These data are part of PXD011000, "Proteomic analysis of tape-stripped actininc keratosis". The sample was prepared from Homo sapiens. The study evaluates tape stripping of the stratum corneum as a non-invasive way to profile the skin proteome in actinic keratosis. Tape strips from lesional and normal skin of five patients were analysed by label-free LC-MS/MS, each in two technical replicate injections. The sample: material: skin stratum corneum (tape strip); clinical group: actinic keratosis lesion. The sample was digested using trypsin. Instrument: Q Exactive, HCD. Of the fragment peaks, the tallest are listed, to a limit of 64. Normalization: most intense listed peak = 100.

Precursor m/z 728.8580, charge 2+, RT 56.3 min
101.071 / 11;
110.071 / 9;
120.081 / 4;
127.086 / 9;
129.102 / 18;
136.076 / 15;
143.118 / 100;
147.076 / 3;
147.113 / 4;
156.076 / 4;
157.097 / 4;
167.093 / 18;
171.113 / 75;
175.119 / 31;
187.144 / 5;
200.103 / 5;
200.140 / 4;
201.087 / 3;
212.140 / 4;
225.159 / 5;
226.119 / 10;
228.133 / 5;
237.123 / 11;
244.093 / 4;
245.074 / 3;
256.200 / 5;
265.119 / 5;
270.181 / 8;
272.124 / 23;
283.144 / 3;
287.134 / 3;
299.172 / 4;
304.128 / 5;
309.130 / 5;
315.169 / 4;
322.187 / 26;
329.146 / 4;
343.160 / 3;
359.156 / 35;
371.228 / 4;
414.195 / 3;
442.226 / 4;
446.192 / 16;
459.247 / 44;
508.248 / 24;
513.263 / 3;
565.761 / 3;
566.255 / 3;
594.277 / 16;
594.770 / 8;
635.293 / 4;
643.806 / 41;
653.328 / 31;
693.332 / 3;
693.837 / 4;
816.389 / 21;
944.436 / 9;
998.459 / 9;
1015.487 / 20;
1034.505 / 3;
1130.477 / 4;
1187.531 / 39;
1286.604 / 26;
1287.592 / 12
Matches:
#1 AVVGDAQYH[Carbamidomethyl]HFR: 0.80
#2 AVVGDAQYHH[Carbamidomethyl]FR: 0.10
The peaks do not settle the modification site.
Protein's organism: Homo sapiens
Matched peaks for the leading candidate:
175.119: y1
322.187: y2
459.247: y3
653.328: y4
816.389: y5
944.436: y6
1015.487: y7
508.248: y7²⁺
565.761: y8²⁺
1187.531: y9
594.277: y9²⁺
1286.604: y10
643.806: y10²⁺
693.332: y11²⁺
171.113: b2
270.181: b3
442.226: b5
513.263: b6
998.459: b9
635.293: y10-NH3²⁺
143.118: a2
129.102: int. VG-CO
157.097: int. VG
200.103: int. AQ
244.093: int. GDA
272.124: int. VGD
343.160: int. VGDA
101.071: immonium Q
110.071: immonium H
120.081: immonium F
136.076: immonium Y
693.837: y11²⁺ iso1